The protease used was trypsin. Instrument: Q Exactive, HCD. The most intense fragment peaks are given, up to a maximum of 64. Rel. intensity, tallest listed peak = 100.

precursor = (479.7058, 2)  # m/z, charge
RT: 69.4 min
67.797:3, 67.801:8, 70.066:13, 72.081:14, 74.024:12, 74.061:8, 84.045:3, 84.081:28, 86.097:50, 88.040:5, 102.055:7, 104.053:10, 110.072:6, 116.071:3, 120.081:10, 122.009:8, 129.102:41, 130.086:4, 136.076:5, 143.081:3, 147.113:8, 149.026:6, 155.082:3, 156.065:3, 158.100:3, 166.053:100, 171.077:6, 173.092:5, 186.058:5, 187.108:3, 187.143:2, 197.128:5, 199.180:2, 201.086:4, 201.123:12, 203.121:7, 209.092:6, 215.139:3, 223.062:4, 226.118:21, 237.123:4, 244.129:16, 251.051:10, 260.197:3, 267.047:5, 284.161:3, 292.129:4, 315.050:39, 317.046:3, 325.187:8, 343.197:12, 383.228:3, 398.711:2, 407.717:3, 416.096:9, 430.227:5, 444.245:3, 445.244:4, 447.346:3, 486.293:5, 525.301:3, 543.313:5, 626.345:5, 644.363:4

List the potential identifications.
DKVSLTC(+45.99)M(+15.99)
Reliability: secure, 99%
Could also be: n/a

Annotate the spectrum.
- 166.053: y1
- 86.097: immonium L/I
- 315.050: y2
- 84.081: immonium K-NH3
- 226.118: b2-H2O
- 244.129: b2
- 72.081: immonium V
- 343.197: b3
- 201.123: internal SL
- 251.051: y2-CH4SO
- 104.053: immonium M
- 416.096: y3
- 74.061: immonium T
- 325.187: b3-H2O
- 102.055: y1-CH4SO
- 543.313: b5
- 88.040: a1
- 430.227: b4
- 626.345: b6-H2O
- 197.128: internal LT-H2O
- 644.363: b6
- 187.108: internal VS
- 525.301: b5-H2O
- 215.139: internal LT
- 187.143: internal LT-CO

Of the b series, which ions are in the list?
b2, b3, b4, b5 and b6.

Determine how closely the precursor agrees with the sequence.
The calculated m/z comes out at 479.7058, for an error of +0.1 ppm.

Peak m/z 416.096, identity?
The annotation at m/z 416.096 is y3, which stands for the last 3 residues (TCM), charge 1+.